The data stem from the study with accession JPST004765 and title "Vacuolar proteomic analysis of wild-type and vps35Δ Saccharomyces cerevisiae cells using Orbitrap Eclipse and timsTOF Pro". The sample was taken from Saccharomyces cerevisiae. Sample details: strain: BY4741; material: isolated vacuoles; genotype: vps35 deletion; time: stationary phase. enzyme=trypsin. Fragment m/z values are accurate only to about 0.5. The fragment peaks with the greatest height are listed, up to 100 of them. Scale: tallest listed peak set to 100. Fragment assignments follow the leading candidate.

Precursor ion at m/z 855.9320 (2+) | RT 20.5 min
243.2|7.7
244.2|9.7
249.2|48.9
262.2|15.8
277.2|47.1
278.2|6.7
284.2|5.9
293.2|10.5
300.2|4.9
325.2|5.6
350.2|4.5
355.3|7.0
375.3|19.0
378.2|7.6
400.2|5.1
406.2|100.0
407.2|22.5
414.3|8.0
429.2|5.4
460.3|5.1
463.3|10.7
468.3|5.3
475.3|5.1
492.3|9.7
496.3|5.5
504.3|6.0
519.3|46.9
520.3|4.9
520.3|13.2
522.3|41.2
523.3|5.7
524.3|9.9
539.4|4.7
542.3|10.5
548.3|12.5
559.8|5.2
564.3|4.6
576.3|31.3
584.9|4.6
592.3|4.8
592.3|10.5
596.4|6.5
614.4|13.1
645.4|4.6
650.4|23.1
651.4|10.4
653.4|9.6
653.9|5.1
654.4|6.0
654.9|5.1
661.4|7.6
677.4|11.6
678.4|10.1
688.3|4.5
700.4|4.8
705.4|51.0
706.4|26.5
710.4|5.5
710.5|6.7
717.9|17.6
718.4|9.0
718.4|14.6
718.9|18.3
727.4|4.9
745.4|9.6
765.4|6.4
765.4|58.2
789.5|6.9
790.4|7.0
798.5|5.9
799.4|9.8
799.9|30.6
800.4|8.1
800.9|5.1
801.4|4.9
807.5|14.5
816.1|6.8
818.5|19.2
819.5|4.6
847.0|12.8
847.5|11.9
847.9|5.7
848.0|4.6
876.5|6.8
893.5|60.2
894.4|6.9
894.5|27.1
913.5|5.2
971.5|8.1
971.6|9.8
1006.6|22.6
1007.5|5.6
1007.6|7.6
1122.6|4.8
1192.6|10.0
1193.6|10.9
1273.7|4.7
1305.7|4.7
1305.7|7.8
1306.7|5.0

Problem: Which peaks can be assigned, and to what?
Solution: y2-H2O (244.2), a2 (249.2), y2 (262.2), b2 (277.2), y3 (375.3), a3 (378.2), b3 (406.2), b3 M+1 (407.2), b4 (519.3), b4 M+1 (520.3), y4 (522.3), y4 M+1 (523.3), a5 (548.3), b5 (576.3), y5 (650.4), y5 M+1 (651.4), y11++ (653.4), a6 (677.4), b6 (705.4), b6 M+1 (706.4), y12++ (717.9), y6 (765.4), y13++ (799.4), b7 (818.5), b7 M+1 (819.5), precursor-H2O++ (847.0), y7-NH3 (876.5), y7 (893.5), y7 M+1 (894.4), y8 (1006.6), y8 M+1 (1007.5), y10 (1192.6), y11 (1305.7), y11 M+1 (1306.7)

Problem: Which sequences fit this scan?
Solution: IYELGELQDQFIDK (prob. 0.99)